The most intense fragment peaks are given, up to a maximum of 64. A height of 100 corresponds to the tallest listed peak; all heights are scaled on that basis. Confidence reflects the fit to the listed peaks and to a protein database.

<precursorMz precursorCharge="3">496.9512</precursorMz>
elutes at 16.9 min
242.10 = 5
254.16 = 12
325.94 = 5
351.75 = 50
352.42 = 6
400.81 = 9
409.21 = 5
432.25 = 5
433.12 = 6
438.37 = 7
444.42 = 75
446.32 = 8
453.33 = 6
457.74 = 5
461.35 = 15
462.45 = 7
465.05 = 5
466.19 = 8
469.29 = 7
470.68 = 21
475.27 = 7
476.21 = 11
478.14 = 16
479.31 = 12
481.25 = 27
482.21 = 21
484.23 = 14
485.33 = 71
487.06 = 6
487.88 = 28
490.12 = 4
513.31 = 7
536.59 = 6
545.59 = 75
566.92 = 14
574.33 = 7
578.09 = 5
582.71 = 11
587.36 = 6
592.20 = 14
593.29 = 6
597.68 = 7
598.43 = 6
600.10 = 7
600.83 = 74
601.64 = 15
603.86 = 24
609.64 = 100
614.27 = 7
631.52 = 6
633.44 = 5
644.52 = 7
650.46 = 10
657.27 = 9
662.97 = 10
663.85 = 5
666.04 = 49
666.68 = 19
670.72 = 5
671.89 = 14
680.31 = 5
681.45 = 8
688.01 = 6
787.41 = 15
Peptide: GTIQSKD[Carbamidomethyl]AGKVTVK (60%) / GTIQSK[Carbamidomethyl]DAGKVTVK (30%)
The fragments leave the site open.
Source protein: Myosin-2 (Myh2, G3UW82)
Position in protein: 50-63
Organism: Mus musculus
Precursor neutral mass: 1487.832 Da
Identified fragments for the first candidate:
* 446.32 = y4
* 574.33 = y5
* 631.52 = y6
* 351.75 = y7 2+
* 545.59 = y10 2+
* 609.64 = y11 2+
* 666.04 = y12 2+
* 444.42 = y12 3+
* 478.14 = y13 3+
* 787.41 = b7
* 671.89 = b13 2+
* 254.16 = b3-H2O
* 662.97 = b13-H2O 2+

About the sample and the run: The origin of the sample is Mus musculus. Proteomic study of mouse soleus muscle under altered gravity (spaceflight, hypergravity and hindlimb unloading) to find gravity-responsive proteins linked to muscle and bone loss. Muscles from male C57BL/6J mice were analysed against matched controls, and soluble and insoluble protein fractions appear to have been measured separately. Soleus muscle proteins, apparently split into soluble and insoluble fractions, tryptic digestion, LC-MS/MS data-dependent acquisition on LTQ Orbitrap Elite; Mascot search against UniProt, 1% FDR; label-free quantification in Progenesis. Recorded for this sample: strain: C57BL/6J; material: soleus muscle; treatment: hindlimb unloading. Proteolysis was carried out with trypsin. Data acquired on LTQ Orbitrap Elite. Fragments were measured at unit resolution, so match them within 0.5 m/z.